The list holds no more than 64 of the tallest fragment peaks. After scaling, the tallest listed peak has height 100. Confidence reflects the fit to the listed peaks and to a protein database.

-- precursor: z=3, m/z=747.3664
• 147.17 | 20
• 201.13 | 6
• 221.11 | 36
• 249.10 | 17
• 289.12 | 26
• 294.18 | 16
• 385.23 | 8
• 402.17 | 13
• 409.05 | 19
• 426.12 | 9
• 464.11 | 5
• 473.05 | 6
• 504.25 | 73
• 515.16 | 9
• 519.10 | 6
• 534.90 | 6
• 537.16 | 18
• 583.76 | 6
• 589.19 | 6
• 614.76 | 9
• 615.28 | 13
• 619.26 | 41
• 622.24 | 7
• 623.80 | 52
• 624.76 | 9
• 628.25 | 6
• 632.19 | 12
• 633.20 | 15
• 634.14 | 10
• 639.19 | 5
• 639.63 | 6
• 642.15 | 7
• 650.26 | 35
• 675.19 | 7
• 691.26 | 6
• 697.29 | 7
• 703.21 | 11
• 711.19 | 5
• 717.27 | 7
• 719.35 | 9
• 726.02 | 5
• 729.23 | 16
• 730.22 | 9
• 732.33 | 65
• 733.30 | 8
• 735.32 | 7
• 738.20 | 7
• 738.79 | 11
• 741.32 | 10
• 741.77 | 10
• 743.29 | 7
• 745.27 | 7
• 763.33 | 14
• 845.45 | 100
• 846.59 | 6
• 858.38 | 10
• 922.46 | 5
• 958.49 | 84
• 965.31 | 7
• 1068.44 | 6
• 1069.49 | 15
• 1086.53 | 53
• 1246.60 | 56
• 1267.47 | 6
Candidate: SMASKTPVGFIGLGNM(+15.99)GNPM(+15.99)AK (less likely); alternatively SM(+15.99)ASKTPVGFIGLGNMGNPM(+15.99)AK (less likely)
Neutral mass: 2239.077 Da
Peak annotations (first sequence): 504.25 b10^2+, 147.17 y1, 633.20 y6, 763.33 y7-17, 402.17 b8^2+, 615.28 y6-18, 703.21 b7, 741.32 precursor-18^3+, 622.24 y18^3+, 691.26 y13^2+

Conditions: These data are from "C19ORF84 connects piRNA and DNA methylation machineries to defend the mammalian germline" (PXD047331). Species: Mus musculus. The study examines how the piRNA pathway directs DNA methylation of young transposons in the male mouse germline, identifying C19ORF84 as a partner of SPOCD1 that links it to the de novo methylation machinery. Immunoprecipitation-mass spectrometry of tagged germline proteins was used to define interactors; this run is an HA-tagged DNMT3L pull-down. Cleaved with trypsin. Data were collected with HCD fragmentation on Orbitrap Fusion Lumos. Fragments were measured at unit resolution, so match them within 0.5 m/z.